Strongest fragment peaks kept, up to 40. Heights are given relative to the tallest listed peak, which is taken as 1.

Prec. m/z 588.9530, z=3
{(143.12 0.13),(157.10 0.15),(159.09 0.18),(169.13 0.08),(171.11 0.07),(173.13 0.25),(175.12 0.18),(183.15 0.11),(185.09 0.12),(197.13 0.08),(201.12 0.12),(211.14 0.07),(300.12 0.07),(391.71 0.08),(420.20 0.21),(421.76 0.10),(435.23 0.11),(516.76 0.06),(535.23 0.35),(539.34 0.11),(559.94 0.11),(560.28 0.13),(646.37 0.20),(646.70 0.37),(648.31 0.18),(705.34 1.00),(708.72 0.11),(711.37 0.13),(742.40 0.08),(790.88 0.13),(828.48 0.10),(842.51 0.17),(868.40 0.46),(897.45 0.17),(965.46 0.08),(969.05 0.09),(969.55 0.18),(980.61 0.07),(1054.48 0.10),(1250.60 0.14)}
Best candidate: SPDSKPVWYGLDMNR (confidence 0.99)
Molecular formula: C78H117N21O24S; Calculated mass: 1763.8301 Da; Matched intensity: 63%; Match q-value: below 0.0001; Neutral mass: 1763.837 Da; Order not shown by the fragments: S4-K5, P6-V7, M13-N14
Peak annotations:
{(143.12 0.13) GL-CO internal,(157.10 0.15) a_2,(159.09 0.18) Imm-W,(169.13 0.08) PV-CO internal,(171.11 0.07) GL internal,(173.13 0.25) n/a,(175.12 0.18) y_1,(183.15 0.11) n/a,(185.09 0.12) b_2,(197.13 0.08) PV internal,(201.12 0.12) n/a,(211.14 0.07) n/a,(300.12 0.07) b_3,(391.71 0.08) n/a,(420.20 0.21) y_3,(421.76 0.10) n/a,(435.23 0.11) n/a,(516.76 0.06) n/a,(535.23 0.35) y_4,(539.34 0.11) n/a,(559.94 0.11) y_14(3+),(560.28 0.13) y_14(3+) 13C,(646.37 0.20) n/a,(646.70 0.37) n/a,(648.31 0.18) y_5,(705.34 1.00) y_6,(708.72 0.11) n/a,(711.37 0.13) b_7,(742.40 0.08) n/a,(790.88 0.13) y_13(2+),(828.48 0.10) n/a,(842.51 0.17) n/a,(868.40 0.46) y_7,(897.45 0.17) b_8,(965.46 0.08) n/a,(969.05 0.09) n/a,(969.55 0.18) n/a,(980.61 0.07) n/a,(1054.48 0.10) y_8,(1250.60 0.14) y_10}

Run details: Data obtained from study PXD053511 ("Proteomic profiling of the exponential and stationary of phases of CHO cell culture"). Source organism: Cricetulus griseus. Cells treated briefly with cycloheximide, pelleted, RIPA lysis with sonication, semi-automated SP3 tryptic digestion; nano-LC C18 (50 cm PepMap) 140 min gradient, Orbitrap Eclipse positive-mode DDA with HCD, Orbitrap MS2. Protease: trypsin. Precursors were fragmented using HCD; instrument: Orbitrap Eclipse.